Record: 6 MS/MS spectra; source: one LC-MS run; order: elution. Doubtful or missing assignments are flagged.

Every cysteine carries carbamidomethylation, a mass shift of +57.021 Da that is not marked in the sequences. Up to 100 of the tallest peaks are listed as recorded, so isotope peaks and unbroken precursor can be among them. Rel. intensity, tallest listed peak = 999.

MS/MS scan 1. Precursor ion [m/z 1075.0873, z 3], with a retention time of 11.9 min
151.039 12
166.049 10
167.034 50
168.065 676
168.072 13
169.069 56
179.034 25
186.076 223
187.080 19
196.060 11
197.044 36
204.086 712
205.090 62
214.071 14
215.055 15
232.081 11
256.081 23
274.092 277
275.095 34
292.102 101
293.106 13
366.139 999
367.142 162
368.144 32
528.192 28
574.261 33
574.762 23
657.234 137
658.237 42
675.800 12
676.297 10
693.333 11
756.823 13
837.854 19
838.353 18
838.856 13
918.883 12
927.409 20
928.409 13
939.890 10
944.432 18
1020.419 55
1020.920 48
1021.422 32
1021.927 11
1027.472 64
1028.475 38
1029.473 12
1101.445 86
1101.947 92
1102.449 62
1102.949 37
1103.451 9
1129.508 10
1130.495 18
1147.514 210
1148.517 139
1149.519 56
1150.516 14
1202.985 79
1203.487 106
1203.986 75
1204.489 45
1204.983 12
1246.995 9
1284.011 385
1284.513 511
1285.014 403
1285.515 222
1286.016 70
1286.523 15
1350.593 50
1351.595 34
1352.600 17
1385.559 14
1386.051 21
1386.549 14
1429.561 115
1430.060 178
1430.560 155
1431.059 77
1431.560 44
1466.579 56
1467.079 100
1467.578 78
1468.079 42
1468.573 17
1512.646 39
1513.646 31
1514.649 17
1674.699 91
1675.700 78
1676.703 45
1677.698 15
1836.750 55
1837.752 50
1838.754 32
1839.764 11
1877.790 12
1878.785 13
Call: not identified
Observed mass: 3222.240 Da

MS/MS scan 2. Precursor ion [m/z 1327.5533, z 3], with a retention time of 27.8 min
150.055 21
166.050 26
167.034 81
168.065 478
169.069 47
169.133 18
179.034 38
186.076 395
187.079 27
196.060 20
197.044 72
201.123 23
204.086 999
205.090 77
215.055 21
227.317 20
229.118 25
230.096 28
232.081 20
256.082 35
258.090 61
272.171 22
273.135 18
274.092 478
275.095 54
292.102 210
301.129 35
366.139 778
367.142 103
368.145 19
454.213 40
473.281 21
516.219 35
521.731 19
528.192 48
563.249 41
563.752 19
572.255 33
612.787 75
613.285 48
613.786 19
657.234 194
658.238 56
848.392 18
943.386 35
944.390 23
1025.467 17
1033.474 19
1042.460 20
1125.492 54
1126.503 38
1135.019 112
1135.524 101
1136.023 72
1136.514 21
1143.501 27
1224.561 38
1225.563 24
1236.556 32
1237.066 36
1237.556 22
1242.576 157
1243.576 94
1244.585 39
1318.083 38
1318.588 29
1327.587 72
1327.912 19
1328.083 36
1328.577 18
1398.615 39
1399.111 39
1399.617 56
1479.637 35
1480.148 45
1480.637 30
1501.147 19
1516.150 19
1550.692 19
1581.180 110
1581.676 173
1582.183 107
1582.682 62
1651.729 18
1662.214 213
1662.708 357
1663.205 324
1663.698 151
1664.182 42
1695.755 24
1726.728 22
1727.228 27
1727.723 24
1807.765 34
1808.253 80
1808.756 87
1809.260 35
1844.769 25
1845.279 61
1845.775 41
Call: not identified
Observed mass: 3979.638 Da

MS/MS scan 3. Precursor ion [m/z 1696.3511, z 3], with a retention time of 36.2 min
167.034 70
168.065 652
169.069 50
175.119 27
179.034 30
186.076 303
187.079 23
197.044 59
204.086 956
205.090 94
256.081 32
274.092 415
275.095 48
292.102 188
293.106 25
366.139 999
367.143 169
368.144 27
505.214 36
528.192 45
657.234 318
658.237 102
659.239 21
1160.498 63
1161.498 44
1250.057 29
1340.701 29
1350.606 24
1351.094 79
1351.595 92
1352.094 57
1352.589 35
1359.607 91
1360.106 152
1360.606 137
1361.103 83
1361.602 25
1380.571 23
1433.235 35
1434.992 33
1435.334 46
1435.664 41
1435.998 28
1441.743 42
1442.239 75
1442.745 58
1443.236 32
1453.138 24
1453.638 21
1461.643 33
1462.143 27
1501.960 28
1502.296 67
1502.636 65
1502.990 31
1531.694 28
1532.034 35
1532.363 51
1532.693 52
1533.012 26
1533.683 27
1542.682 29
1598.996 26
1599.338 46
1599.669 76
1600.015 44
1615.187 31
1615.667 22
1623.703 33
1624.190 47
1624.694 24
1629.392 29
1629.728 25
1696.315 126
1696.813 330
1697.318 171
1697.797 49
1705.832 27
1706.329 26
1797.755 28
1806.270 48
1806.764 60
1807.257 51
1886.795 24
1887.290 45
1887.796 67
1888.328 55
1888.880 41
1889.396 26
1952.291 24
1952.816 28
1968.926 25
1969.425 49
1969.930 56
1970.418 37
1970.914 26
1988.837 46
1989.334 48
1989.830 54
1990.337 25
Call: none found
Observed mass: 5086.031 Da

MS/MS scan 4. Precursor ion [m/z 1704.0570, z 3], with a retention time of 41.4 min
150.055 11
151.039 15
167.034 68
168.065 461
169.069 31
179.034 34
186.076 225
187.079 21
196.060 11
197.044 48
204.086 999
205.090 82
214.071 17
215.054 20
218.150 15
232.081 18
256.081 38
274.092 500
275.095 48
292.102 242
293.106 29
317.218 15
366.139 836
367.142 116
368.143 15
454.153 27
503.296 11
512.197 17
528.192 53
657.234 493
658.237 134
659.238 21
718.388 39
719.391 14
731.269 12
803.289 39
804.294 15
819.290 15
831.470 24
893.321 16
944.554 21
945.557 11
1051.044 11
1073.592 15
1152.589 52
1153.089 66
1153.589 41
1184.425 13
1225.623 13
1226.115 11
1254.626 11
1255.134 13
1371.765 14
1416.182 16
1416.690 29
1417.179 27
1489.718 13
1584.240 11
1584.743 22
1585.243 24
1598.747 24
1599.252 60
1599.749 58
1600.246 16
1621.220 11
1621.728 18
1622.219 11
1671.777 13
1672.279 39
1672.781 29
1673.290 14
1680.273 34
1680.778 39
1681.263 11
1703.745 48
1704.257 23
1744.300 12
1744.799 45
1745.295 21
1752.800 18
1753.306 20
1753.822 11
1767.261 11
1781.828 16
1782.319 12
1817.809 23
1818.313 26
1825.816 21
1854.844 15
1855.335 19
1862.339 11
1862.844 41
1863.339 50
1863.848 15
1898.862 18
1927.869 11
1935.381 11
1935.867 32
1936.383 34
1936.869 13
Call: VLSN(+3007.06)NSDANLELINTWVAK as its M+2 isotope [0.90]
PTMs: an N-glycan of composition HexNAc5Hex6Fuc1NeuAc3 on N4; Monoisotopic mass: 5107.1431 Da; Observed mass: 5109.149 Da (M+2 peak); Order not shown by the fragments: V1-D7, A8-L10, N14-T15, A18-K19
Annotation:
mz,ion
168.065,HexNAc-2H2O oxonium
169.069,HexNAc-2H2O oxonium iso1
186.076,HexNAc-H2O oxonium
187.079,HexNAc-H2O oxonium iso1
204.086,HexNAc oxonium
205.090,HexNAc oxonium iso1
218.150,y2
274.092,NeuAc-H2O oxonium
275.095,NeuAc-H2O oxonium iso1
292.102,NeuAc oxonium
293.106,NeuAc oxonium iso1
317.218,y3
366.139,HexHexNAc oxonium
367.142,HexHexNAc oxonium iso1
368.143,HexHexNAc oxonium iso2
503.296,y4
512.197,HexHexNAcFuc oxonium
528.192,Hex2HexNAc oxonium
657.234,HexHexNAcNeuAc oxonium
658.237,HexHexNAcNeuAc oxonium iso1
659.238,HexHexNAcNeuAc oxonium iso2
718.388,y6
719.391,y6 iso1
831.470,y7
944.554,y8
945.557,y8 iso1
1051.044,Y0 2+
1073.592,y9
1152.589,Y1 2+
1153.089,Y1 2+ iso1
1153.589,Y1 2+ iso2
1225.623,Y1+Fuc 2+
1226.115,Y1+Fuc 2+ iso1
1371.765,y12
1416.182,Y4 2+
1416.690,Y4 2+ iso1

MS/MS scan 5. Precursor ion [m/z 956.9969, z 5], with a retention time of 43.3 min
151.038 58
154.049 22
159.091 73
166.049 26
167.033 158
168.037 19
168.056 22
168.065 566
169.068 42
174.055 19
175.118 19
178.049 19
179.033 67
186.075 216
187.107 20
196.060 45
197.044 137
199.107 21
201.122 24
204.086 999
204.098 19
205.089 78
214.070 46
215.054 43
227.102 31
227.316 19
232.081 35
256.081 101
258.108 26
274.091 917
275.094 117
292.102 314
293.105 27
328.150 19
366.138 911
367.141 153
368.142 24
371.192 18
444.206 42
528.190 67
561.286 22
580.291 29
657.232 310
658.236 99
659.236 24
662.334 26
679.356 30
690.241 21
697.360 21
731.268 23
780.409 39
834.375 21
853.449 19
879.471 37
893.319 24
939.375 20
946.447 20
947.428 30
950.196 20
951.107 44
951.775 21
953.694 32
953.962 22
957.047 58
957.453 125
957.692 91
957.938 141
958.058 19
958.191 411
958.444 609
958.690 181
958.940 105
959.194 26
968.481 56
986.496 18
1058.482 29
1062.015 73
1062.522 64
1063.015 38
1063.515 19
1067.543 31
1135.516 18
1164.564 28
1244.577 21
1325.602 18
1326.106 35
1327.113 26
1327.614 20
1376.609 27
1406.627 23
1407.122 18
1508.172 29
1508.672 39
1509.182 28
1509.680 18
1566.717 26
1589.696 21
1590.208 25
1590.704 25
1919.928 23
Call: SVQEIQATFFYFTPN(+2861.00)K [0.90]
PTMs: an N-glycan of composition HexNAc5Hex6NeuAc3 on N15; Monoisotopic mass: 4779.9466 Da; Observed mass: 4779.948 Da; Order not shown by the fragments: S1-V2, Q3-E4, I5-A7, T8-K16
Annotation:
mz,ion
168.065,HexNAc-2H2O oxonium
169.068,HexNAc-2H2O oxonium iso1
186.075,HexNAc-H2O oxonium
187.107,b2
199.107,int(TP)
204.086,HexNAc oxonium
205.089,HexNAc oxonium iso1
258.108,int(QE)
274.091,NeuAc-H2O oxonium
275.094,NeuAc-H2O oxonium iso1
292.102,NeuAc oxonium
293.105,NeuAc oxonium iso1
366.138,HexHexNAc oxonium
367.141,HexHexNAc oxonium iso1
368.142,HexHexNAc oxonium iso2
371.192,int(QEI)
444.206,b4
528.190,Hex2HexNAc oxonium
657.232,HexHexNAcNeuAc oxonium
658.236,HexHexNAcNeuAc oxonium iso1
659.236,HexHexNAcNeuAc oxonium iso2
986.496,b9-H2O
1062.015,Y1 2+
1062.522,Y1 2+ iso1
1063.015,Y1 2+ iso2
1063.515,Y1 2+ iso3
1164.564,y9
1244.577,Y3 2+
1325.602,Y4 2+
1326.106,Y4 2+ iso1
1406.627,Y5 2+
1407.122,Y5 2+ iso1
1919.928,Y0

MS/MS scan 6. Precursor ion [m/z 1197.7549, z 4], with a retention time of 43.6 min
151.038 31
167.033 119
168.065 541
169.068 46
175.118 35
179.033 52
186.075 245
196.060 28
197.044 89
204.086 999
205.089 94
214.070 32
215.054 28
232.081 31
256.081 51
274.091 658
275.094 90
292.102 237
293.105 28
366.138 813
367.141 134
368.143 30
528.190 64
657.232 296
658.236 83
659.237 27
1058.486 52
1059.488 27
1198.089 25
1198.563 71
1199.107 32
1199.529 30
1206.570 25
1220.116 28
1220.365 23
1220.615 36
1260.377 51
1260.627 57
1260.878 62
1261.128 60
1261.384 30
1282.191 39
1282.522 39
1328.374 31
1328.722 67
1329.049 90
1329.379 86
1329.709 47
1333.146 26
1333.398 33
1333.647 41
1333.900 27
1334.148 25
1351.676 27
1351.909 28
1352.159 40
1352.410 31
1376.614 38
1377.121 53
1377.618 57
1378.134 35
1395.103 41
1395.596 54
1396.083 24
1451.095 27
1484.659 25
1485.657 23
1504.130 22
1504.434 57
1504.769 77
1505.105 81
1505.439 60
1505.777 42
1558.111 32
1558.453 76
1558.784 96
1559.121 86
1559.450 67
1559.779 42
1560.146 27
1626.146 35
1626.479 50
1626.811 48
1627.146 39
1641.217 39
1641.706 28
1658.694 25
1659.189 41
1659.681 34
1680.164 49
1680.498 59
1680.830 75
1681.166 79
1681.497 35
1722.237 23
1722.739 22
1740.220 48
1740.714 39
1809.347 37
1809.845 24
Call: ALQAVYSMMSWPDDVPPEGWNR, glycosylated (about 2239 Da of glycan, composition uncertain) [0.90]
Observed mass: 4786.990 Da
Annotation:
mz,ion
168.065,HexNAc-2H2O oxonium
169.068,HexNAc-2H2O oxonium iso1
175.118,y1
186.075,HexNAc-H2O oxonium
204.086,HexNAc oxonium
205.089,HexNAc oxonium iso1
366.138,HexHexNAc oxonium
367.141,HexHexNAc oxonium iso1
368.143,HexHexNAc oxonium iso2
528.190,Hex2HexNAc oxonium
1376.614,Y1 2+
1377.121,Y1 2+ iso1
1377.618,Y1 2+ iso2

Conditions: Conditions of this sample: material: plasma. The enzyme used for digestion was trypsin. Frag. method: HCD.